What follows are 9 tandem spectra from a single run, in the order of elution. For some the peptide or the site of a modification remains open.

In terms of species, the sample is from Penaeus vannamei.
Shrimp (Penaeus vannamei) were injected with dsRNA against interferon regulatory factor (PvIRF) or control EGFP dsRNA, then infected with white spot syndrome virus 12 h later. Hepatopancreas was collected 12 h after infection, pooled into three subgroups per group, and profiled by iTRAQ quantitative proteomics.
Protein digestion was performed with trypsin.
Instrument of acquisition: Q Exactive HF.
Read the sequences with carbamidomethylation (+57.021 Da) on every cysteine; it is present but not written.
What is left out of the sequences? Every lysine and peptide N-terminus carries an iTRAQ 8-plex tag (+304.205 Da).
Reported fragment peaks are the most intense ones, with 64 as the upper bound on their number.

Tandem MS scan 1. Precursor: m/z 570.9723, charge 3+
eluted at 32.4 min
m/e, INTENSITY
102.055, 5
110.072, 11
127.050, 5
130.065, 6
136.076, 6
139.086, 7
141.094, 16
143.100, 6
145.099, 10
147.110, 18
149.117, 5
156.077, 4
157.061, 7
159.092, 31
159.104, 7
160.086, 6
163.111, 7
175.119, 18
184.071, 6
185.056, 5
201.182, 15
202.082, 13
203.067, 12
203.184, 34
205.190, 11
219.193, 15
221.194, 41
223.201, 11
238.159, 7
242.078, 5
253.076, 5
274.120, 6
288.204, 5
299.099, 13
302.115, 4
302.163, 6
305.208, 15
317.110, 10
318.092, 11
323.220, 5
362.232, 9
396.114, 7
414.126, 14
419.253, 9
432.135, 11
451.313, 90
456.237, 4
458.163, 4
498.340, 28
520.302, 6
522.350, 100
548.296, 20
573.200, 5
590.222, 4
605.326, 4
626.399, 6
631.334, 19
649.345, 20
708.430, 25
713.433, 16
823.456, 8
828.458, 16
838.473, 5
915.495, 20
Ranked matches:
#1 GGETFSN(+0.98)SQPIIR: 90%
Modified residues: deamidation on N7; Chemical formula: C67[13C]7H119N20[15N]O25; Theoretical neutral mass: 1709.8891 Da; Bond coverage: 11 of 12; Observed mass: 1709.895 Da
Fragment assignments: immonium E 102.06 | y1 175.12 | y2 288.20 | b1 362.23 | b2 419.25 | y4 498.34 | a3 520.30 | b3 548.30 | y5 626.40 | b4-18 631.33 | b4 649.35 | y6 713.43 | y7 828.46 | y8 915.50

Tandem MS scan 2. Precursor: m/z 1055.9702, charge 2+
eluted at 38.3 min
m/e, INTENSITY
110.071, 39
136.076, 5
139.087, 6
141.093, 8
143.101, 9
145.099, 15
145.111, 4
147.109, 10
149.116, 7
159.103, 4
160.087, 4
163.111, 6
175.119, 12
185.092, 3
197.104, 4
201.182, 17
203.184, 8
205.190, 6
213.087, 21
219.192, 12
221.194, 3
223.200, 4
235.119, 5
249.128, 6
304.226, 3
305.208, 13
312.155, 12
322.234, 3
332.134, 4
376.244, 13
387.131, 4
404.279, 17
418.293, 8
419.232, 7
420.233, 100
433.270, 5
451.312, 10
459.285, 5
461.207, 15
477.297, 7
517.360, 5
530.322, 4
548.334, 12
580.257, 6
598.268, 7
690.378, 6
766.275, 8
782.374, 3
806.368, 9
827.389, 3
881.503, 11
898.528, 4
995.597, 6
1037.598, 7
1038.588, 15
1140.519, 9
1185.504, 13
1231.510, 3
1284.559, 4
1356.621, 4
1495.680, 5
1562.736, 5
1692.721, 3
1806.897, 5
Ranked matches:
#1 DPCEYTDVAASHPDVM: 90%
Modified residues: only the fixed ones; Chemical formula: C82[13C]7H135N22[15N]O32S2; Theoretical neutral mass: 2109.9290 Da; Bond coverage: 6 of 15; Observed mass: 2109.926 Da
Fragment assignments: immonium H 110.07 | immonium Y 136.08 | y2 249.13 | internal PDV 312.16 | internal PCE 387.13 | y4 461.21 | y5-18 580.26 | y5 598.27 | internal PCEYTD 766.28 | b4 806.37 | b7 1185.50 | b8 1284.56 | b11-18 1495.68

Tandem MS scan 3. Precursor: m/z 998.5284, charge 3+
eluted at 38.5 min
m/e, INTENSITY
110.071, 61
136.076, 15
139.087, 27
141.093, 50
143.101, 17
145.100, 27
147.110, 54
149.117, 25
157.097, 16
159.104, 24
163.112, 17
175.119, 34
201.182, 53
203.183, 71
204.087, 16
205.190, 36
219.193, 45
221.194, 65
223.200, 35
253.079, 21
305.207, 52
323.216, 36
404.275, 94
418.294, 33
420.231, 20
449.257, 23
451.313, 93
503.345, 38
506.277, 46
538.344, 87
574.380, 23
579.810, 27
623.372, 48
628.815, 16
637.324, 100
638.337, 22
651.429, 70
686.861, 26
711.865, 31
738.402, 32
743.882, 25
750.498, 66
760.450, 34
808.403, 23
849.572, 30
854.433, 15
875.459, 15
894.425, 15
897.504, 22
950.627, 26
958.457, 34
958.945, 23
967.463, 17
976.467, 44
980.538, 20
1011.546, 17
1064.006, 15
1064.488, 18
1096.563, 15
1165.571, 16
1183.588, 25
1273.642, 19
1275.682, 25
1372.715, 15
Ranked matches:
#1 LQSFSNDSPPPATAPDNQQLEK isolated at M+1: 55%
#2 IDNICDGM(+15.99)NLDEALEKSK: 10%
Observed mass: 2992.563 Da (M+1 peak)
Fragment assignments (best match): b1 418.29 | y1 451.31 | y8(2+) 638.34 | b7 1096.56 | b8-18 1165.57 | b8 1183.59 | y8 1275.68

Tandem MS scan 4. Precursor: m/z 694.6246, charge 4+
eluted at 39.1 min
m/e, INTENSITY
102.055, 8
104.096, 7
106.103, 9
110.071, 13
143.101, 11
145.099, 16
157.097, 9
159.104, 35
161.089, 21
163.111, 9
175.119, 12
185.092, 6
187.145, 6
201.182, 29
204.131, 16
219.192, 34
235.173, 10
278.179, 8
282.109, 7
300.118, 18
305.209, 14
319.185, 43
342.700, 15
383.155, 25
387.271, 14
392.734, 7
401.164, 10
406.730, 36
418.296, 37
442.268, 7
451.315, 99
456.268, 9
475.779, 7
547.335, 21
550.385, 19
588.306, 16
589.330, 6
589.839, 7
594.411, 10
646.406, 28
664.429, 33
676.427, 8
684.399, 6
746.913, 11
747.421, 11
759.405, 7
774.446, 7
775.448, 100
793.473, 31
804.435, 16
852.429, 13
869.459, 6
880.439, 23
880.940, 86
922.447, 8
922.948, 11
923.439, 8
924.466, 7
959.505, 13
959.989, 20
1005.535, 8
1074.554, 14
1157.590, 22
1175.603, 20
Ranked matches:
#1 IHEQVQEN(+0.98)NSIIDDLDRK: 75%
#2 IHEQVQENNSIIDDLDRK isolated at M+1: 15%
#3 IHEQVQENN(+0.98)SIIDDLDRK: 5%
Observed mass: 2774.469 Da
Fragment assignments (best match): immonium E 102.06 | immonium H 110.07 | b2(2+) 278.18 | whole tag 305.21 | b3(2+) 342.70 | b4(2+) 406.73 | b1 418.30 | y1 451.32 | b5(2+) 456.27 | y5(2+) 475.78 | y7(2+) 589.84 | b3 684.40 | y10(2+) 746.91 | y10(2+)+i 747.42 | y11(2+) 804.44 | y13-17(2+) 924.47

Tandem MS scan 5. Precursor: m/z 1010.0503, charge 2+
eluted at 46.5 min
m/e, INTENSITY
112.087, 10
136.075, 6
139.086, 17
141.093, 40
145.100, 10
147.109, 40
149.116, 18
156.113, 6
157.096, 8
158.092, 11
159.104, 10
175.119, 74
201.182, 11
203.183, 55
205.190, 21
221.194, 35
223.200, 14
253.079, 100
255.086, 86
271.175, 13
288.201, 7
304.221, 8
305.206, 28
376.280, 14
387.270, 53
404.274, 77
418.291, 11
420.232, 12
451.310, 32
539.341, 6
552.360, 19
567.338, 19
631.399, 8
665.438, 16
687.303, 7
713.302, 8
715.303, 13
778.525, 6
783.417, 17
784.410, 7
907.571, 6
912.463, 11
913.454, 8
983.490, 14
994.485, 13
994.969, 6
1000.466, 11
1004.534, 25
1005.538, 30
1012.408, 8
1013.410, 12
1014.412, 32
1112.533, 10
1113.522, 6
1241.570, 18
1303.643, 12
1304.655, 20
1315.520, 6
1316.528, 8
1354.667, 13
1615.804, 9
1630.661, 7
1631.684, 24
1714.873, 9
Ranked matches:
#1 VYTDEAEEILTK: 99%
Modified residues: only the fixed ones; Chemical formula: C76[13C]14H147N19[15N]2O30; Theoretical neutral mass: 2018.1033 Da; Bond coverage: 10 of 11; Observed mass: 2018.086 Da
Fragment assignments: immonium Y 136.08 | a1 376.28 | b1 404.27 | y1 451.31 | a2 539.34 | y2 552.36 | b2 567.34 | y3 665.44 | y4 778.53 | b4 783.42 | y5 907.57 | b5 912.46 | b6 983.49 | b7 1112.53 | b8 1241.57 | b9 1354.67 | y11 1615.80

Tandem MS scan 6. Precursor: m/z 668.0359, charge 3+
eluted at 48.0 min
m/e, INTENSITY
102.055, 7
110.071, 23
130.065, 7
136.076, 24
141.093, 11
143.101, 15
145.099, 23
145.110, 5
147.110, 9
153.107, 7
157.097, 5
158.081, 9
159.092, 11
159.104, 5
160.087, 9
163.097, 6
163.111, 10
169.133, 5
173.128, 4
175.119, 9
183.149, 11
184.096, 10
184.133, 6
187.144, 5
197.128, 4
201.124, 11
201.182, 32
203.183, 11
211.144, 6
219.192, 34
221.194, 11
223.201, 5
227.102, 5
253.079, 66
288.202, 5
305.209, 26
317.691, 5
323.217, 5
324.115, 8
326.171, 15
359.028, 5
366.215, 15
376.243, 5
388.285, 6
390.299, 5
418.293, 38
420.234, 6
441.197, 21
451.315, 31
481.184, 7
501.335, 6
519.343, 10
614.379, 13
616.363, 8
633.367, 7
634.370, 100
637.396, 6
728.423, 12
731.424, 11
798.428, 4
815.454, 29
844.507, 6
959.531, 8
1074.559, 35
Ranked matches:
#1 LTDPLDDISNKY: 99%
Modified residues: only the fixed ones; Chemical formula: C75[13C]14H144N20[15N]2O29; Theoretical neutral mass: 2001.0880 Da; Bond coverage: 10 of 11; Observed mass: 2001.086 Da
Fragment assignments: immonium Y 136.08 | internal DPL 326.17 | a1 390.30 | b1 418.29 | internal DPLD 441.20 | b2-18 501.34 | b2 519.34 | y2 614.38 | b3-18 616.36 | b3 634.37 | y3 728.42 | b4 731.42 | y4-17 798.43 | y4 815.45 | b5 844.51 | b6 959.53 | b7 1074.56

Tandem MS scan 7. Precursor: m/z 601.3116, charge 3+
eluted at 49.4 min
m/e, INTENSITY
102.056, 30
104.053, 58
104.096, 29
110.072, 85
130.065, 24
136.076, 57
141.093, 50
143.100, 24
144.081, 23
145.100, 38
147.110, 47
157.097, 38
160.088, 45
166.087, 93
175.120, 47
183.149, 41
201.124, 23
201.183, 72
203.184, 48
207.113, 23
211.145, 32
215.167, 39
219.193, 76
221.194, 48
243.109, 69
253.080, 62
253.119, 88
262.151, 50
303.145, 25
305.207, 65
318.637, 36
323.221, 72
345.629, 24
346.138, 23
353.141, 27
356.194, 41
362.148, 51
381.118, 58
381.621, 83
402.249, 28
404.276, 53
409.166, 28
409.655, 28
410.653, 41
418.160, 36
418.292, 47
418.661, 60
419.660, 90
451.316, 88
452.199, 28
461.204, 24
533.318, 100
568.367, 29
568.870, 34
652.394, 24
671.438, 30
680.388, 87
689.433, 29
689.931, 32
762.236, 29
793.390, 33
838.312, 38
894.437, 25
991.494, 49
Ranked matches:
#1 VEFMPTFEDQVR: 99%
Modified residues: only the fixed ones; Chemical formula: C74[13C]7H124N19[15N]O24S; Theoretical neutral mass: 1800.9023 Da; Bond coverage: 8 of 11; Observed mass: 1800.913 Da
Fragment assignments: immonium E 102.06 | immonium M 104.05 | y1 175.12 | y3 402.25 | b1 404.28 | b2 533.32 | a3 652.39 | b3 680.39 | y6 793.39 | y7 894.44 | y8 991.49

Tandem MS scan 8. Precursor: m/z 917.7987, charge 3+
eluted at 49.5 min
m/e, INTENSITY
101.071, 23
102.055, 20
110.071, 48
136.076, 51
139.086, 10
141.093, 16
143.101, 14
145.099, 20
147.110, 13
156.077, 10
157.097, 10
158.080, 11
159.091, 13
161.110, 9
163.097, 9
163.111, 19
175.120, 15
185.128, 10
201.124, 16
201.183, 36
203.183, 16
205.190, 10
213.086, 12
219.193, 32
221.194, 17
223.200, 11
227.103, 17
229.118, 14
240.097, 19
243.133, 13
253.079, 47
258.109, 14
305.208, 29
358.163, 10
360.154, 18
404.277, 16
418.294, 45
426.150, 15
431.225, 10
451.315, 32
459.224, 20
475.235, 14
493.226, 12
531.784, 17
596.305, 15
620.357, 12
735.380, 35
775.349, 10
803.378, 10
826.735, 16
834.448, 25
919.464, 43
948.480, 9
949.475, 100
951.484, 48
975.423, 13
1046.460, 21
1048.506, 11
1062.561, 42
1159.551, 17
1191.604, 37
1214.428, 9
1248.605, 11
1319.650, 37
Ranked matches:
#1 LSDDVDLEQIAAETHGHVGADLAA: 90%
Modified residues: only the fixed ones; Chemical formula: C110[13C]7H187N32[15N]O43; Theoretical neutral mass: 2750.3666 Da; Bond coverage: 10 of 23; Observed mass: 2750.374 Da
Fragment assignments: immonium Q 101.07 | immonium E 102.06 | immonium H 110.07 | internal DLE 358.16 | b1 418.29 | b3 620.36 | b4 735.38 | b5 834.45 | b6 949.48 | y11 1048.51 | b7 1062.56 | y12-18 1159.55 | b8 1191.60 | y13 1248.61 | b9 1319.65

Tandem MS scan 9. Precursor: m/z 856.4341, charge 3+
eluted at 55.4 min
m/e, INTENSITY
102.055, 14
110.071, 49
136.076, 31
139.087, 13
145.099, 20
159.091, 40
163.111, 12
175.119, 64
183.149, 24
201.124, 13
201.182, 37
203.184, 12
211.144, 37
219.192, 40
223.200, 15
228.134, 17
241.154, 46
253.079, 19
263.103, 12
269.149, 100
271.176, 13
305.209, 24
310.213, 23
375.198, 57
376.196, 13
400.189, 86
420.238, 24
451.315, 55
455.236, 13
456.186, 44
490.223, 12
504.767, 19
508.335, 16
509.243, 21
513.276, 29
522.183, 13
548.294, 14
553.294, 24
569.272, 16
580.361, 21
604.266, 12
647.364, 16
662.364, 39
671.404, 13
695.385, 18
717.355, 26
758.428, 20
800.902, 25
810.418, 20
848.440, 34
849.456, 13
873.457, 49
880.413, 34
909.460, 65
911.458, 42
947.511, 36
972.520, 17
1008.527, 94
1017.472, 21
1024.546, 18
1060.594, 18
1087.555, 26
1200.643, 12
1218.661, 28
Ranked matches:
#1 DLEWVIFDEVHYINN(+0.98)AER: 98%
Modified residues: deamidation on N15; Chemical formula: C110[13C]7H171N28[15N]O36; Theoretical neutral mass: 2566.2647 Da; Bond coverage: 12 of 17; Observed mass: 2566.280 Da
Fragment assignments: immonium E 102.06 | immonium H 110.07 | immonium Y 136.08 | immonium W 159.09 | y1 175.12 | whole tag 305.21 | y3 375.20 | b1 420.24 | y4 490.22 | y8(2+) 509.24 | y5 604.27 | b3 662.36 | y6 717.36 | b4 848.44 | y7 880.41 | b5 947.51 | y8 1017.47 | b6 1060.59